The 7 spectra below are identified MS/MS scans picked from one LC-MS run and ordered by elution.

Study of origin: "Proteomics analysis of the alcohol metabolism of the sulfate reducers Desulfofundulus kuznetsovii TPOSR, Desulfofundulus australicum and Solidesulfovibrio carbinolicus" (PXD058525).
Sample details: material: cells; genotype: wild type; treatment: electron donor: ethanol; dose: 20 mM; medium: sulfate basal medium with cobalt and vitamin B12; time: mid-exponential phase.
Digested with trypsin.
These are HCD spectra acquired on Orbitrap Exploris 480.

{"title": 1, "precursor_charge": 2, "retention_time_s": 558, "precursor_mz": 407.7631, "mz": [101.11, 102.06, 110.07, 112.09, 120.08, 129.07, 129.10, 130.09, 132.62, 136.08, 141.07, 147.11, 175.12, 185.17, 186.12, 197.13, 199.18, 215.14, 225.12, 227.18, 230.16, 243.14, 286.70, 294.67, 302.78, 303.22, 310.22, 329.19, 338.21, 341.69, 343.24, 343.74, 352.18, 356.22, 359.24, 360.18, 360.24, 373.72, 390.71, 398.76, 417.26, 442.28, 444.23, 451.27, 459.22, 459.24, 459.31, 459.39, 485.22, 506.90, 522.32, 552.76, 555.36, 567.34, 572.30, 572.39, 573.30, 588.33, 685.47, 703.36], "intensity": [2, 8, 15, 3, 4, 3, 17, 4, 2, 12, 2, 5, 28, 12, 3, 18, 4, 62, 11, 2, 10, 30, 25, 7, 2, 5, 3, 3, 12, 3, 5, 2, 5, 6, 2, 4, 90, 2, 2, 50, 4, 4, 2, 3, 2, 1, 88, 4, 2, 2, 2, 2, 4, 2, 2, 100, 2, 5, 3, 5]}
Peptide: ELLVGKR [almost certain, 98%]
Fragment matches:
175.12,y1
303.22,y2
360.24,y3
459.31,y4
230.16,y4++
572.39,y5
286.70,y5++
685.47,y6
343.24,y6++
243.14,b2
356.22,b3
442.28,y4-NH3
555.36,y5-NH3
225.12,b2-H2O
338.21,b3-H2O
102.06,a1
215.14,a2
398.76,precursor-H2O++
186.12,GK internal
199.18,LL-CO internal
227.18,LL internal
101.11,K immonium
112.09,R-NH3 immonium

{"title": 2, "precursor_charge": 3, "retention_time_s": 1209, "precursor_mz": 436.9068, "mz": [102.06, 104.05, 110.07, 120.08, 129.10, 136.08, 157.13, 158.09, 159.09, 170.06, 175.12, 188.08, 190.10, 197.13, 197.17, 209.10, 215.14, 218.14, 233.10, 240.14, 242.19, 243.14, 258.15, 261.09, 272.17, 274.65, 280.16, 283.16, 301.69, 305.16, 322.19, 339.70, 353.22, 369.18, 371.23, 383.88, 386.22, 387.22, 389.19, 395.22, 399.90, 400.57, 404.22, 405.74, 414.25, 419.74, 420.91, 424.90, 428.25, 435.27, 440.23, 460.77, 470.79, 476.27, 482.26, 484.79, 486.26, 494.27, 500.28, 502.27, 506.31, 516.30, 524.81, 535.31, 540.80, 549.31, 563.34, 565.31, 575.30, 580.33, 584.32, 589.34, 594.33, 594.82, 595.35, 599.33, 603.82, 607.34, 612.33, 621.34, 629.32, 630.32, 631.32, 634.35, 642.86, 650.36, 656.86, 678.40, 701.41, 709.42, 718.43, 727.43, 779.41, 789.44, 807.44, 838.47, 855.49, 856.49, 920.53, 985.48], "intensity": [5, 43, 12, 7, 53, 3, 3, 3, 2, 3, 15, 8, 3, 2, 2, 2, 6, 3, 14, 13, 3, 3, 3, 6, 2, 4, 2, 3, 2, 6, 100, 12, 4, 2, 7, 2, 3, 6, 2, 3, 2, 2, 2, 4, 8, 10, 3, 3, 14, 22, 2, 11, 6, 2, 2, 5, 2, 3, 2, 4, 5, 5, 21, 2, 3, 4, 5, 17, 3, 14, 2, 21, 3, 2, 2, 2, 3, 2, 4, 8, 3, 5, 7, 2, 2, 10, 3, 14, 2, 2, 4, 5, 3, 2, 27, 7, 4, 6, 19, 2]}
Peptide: MEKIELKDFR [almost certain, 99%]
Fragment matches:
175.12,y1
322.19,y2
565.31,y4
283.16,y4++
678.40,y5
339.70,y5++
807.44,y6
404.22,y6++
920.53,y7
460.77,y7++
524.81,y8++
589.34,y9++
261.09,b2
389.19,b3
502.27,b4
631.32,b5
494.27,b8++
158.09,y1-NH3
305.16,y2-NH3
274.65,y4-NH3++
789.44,y6-H2O
395.22,y6-H2O++
516.30,y8-NH3++
580.33,y9-H2O++
233.10,a2
215.14,IE-CO internal
240.14,EK-H2O internal
242.19,KI internal
243.14,IE internal
258.15,EK internal
353.22,EKI-H2O internal
371.23,EKI internal
486.26,ELKD internal
500.28,EKIE internal
102.06,E immonium
104.05,M immonium
120.08,F immonium
Further peaks fit a co-eluting peptide: KKYNLAHIESGAIFR [z=4] - y3 435.27, y4 506.31, y5 563.34, y6 650.36, b6 718.43, y7 779.41, b7 855.49

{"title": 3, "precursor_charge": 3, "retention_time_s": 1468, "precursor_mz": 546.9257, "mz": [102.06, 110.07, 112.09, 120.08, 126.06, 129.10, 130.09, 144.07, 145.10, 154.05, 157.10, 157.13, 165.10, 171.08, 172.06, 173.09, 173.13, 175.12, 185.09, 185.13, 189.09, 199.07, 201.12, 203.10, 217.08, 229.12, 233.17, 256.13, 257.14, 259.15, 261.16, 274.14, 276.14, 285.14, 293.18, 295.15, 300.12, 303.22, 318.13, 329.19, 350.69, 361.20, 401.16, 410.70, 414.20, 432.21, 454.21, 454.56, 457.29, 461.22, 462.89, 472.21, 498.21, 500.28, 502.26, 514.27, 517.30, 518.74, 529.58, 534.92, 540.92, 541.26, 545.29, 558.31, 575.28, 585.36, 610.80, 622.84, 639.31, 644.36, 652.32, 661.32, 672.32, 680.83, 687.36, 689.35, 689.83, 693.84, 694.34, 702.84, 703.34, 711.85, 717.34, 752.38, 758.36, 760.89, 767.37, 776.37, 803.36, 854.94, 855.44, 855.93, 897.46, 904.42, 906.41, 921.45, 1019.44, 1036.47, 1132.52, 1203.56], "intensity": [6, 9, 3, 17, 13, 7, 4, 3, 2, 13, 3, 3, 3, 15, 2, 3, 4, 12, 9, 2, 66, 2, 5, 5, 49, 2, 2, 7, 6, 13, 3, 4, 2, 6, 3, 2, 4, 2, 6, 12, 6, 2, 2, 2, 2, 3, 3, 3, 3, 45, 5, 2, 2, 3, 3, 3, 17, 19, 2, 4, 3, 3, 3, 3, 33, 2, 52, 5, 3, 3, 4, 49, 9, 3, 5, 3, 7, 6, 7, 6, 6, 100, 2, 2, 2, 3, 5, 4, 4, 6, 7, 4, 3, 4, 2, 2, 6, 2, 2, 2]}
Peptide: SETTALDTMGDWRR [almost certain, 99%]
Fragment matches:
175.12,y1
517.30,y3
259.15,y3++
689.35,y5
410.70,y6++
921.45,y7
461.22,y7++
1036.47,y8
518.74,y8++
575.28,y9++
610.80,y10++
661.32,y11++
711.85,y12++
776.37,y13++
217.08,b2
318.13,b3
500.28,y3-NH3
672.32,y5-NH3
803.36,y6-NH3
904.42,y7-NH3
1019.44,y8-NH3
1132.52,y9-NH3
1203.56,y10-NH3
652.32,y11-H2O++
702.84,y12-H2O++
703.34,y12-NH3++
767.37,y13-H2O++
199.07,b2-H2O
300.12,b3-H2O
472.21,b5-H2O
189.09,a2
540.92,precursor-H2O+++
145.10,TA-CO internal
157.13,AL-CO internal
173.09,TA internal
185.09,TT-H2O internal
185.13,AL internal
201.12,LD-CO internal
203.10,TT internal
229.12,LD internal
256.13,TTA-H2O internal
274.14,TTA internal
102.06,E immonium
112.09,R-NH3 immonium
541.26,precursor-H2O+++ M+1

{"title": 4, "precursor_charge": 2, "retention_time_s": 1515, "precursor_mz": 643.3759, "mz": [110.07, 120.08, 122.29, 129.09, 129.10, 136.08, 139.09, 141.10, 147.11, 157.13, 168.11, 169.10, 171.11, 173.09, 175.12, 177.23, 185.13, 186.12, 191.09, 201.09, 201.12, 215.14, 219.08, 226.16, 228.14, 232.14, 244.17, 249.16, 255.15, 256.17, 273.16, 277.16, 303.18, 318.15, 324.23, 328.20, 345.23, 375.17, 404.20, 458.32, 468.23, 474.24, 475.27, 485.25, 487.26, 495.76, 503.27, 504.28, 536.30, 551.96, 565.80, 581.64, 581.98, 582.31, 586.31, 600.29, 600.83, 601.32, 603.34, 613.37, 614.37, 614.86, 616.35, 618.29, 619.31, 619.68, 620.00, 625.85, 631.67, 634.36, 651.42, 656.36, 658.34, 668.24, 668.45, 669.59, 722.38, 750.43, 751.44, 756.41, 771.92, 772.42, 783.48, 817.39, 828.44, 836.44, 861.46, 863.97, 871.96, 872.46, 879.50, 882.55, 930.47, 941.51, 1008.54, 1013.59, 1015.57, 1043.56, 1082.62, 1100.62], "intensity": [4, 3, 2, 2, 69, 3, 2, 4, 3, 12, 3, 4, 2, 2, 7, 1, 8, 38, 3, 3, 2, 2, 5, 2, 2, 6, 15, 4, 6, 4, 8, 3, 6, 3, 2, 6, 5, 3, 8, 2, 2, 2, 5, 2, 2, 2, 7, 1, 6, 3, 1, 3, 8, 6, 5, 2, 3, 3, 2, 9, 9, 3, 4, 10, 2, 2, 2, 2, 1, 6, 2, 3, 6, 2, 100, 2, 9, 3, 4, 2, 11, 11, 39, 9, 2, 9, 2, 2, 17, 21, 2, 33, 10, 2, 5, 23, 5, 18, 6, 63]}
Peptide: GKSMVDPLLIGR [almost certain, 99%]
Fragment matches:
175.12,y1
232.14,y2
345.23,y3
458.32,y4
668.45,y6
783.48,y7
882.55,y8
1013.59,y9
1100.62,y10
614.86,y11++
186.12,b2
273.16,b3
404.20,b4
503.27,b5
618.29,b6
828.44,b8
941.51,b9
328.20,y3-NH3
651.42,y6-NH3
1082.62,y10-H2O
168.11,b2-H2O
169.10,b2-NH3
255.15,b3-H2O
485.25,b5-H2O
600.29,b6-H2O
475.27,a5
634.36,precursor-H2O++
171.11,IG internal
191.09,SM-CO internal
219.08,SM internal
318.15,SMV internal
324.23,PLL internal

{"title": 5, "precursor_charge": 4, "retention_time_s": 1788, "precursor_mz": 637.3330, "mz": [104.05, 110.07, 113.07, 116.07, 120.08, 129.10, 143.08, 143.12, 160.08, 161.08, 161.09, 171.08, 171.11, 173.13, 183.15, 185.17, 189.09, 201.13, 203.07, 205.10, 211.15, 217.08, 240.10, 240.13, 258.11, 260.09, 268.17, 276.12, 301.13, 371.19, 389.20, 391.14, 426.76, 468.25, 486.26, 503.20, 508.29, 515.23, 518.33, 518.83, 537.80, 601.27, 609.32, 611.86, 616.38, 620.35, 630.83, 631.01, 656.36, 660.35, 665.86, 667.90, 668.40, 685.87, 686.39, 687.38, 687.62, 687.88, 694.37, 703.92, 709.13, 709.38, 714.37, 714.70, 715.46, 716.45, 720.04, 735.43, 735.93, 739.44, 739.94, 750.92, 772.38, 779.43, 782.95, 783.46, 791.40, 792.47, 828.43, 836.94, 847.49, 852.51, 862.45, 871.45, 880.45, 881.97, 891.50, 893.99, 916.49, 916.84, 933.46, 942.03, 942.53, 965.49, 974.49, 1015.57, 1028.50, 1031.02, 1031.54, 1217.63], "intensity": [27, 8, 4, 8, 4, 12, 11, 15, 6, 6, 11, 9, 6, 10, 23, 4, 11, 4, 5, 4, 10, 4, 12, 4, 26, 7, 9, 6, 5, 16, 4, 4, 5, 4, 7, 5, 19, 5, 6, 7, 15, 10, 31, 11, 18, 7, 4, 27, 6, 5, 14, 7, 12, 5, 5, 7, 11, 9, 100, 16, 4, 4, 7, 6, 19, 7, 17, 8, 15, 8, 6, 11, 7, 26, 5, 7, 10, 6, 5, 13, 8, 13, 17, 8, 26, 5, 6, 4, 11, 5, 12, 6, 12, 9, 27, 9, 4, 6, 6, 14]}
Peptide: STSLPIGMSDGLGISDYHVAERLK [almost certain, 99%]
Fragment matches:
616.38,y5
715.46,y6
852.51,y7
426.76,y7++
1015.57,y8
508.29,y8++
1217.63,y10
609.32,y10++
665.86,y11++
694.37,y12++
750.92,y13++
779.43,y14++
836.94,y15++
880.45,y16++
974.49,y18++
1031.02,y19++
720.04,y20+++
189.09,b2
276.12,b3
389.20,b4
486.26,b5
656.36,b7
129.10,y1-H2O
685.87,y12-NH3++
828.43,y15-NH3++
871.45,y16-H2O++
965.49,y18-H2O++
171.08,b2-H2O
258.11,b3-H2O
371.19,b4-H2O
468.25,b5-H2O
161.09,a2
143.12,IG-CO internal
171.11,IG internal
173.13,SL-CO internal
183.15,LP-CO internal
201.13,SL internal
203.07,SD internal
211.15,LP internal
260.09,SDG internal
268.17,PIG internal
301.13,YH internal
601.27,PIGMSD internal
104.05,M immonium
110.07,H immonium

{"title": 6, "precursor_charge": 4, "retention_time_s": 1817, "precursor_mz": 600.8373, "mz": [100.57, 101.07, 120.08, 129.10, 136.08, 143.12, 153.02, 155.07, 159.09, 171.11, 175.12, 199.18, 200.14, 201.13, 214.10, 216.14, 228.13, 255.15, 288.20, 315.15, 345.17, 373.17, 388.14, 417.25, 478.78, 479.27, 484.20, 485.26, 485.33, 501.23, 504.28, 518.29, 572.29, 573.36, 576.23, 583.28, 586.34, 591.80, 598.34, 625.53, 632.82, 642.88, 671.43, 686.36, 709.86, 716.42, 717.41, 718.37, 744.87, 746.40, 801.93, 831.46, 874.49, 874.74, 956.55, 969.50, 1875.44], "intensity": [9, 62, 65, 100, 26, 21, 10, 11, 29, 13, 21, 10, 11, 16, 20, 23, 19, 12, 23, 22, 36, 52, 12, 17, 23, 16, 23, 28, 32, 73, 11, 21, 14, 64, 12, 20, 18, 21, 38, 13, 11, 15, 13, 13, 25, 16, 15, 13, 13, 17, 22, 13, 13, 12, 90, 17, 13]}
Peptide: LKAVEAGANDFISKPIDLTELR [highly likely, 90%]
Fragment matches:
175.12,y1
288.20,y2
417.25,y3
518.29,y4
746.40,y6
956.55,y8
478.78,y8++
586.34,y10++
642.88,y11++
716.42,y12++
969.50,b10
485.26,b10++
120.08,F immonium

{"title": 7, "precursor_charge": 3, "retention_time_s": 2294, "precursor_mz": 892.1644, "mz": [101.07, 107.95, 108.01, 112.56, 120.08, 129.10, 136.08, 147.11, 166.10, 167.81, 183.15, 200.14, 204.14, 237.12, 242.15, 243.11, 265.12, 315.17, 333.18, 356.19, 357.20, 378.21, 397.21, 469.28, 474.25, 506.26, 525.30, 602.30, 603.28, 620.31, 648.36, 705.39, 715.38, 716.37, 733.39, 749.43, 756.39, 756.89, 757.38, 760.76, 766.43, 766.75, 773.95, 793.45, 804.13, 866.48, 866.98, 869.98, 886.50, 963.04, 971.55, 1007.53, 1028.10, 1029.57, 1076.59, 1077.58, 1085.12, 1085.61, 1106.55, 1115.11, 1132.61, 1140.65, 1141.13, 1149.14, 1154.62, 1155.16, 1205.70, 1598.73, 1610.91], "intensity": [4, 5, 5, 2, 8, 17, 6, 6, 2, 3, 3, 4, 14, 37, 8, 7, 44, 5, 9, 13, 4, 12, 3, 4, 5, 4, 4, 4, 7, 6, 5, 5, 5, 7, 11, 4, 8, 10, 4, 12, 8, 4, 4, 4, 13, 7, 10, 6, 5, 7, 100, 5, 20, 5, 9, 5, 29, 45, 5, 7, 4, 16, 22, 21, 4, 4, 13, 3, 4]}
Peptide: TYIQNLPIGEKEAFRGVVNVLEGK [highly likely, 90%]
Fragment matches:
147.11,y1
204.14,y2
333.18,y3
866.48,y16++
971.55,y18++
1028.10,y19++
1085.12,y20++
1149.14,y21++
766.43,y21+++
1205.70,y22++
265.12,b2
378.21,b3
506.26,b4
620.31,b5
733.39,b6
1115.11,b20++
129.10,y1-H2O
315.17,y3-H2O
963.04,y18-NH3++
1076.59,y20-NH3++
602.30,b5-H2O
603.28,b5-NH3
715.38,b6-H2O
716.37,b6-NH3
237.12,a2
705.39,a6
886.50,precursor-NH3+++
242.15,IQ internal
243.11,QN internal
356.19,IQN internal
397.21,PIGE internal
469.28,IQNL internal
101.07,Q immonium
120.08,F immonium
136.08,Y immonium
866.98,y16++ M+1
1085.61,y20++ M+1